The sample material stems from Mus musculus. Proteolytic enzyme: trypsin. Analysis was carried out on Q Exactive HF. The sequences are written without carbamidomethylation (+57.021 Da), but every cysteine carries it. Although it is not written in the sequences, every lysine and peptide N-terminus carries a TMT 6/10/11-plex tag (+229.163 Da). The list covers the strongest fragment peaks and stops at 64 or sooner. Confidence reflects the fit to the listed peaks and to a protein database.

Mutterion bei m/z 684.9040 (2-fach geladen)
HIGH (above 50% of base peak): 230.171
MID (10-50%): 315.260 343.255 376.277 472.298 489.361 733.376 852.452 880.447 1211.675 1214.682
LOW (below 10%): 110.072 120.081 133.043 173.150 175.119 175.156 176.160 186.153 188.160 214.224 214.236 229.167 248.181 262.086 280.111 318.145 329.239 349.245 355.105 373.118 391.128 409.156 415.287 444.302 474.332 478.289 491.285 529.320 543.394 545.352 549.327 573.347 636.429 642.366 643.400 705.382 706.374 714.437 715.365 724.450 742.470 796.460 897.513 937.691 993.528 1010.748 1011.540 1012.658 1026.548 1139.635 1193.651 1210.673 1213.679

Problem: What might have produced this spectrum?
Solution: LETCFLK (confident)

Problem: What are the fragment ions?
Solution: 120.081 is imm F | 133.043 is imm C(cam) | 230.171 is intact tag | 262.086 is TC internal | 315.260 is a1 | 343.255 is b1 | 373.118 is ETC-H2O internal | 376.277 is y1 | 391.128 is ETC internal | 409.156 is TCF internal | 444.302 is a2 | 472.298 is b2 | 489.361 is y2 | 545.352 is a3 | 573.347 is b3 | 636.429 is y3 | 705.382 is a4 | 715.365 is b4-H2O | 733.376 is b4 | 796.460 is y4 | 852.452 is a5 | 880.447 is b5 | 897.513 is y5 | 993.528 is b6 | 1026.548 is y6

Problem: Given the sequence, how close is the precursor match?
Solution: theoretical_mz=684.9017; error=+3.4 ppm.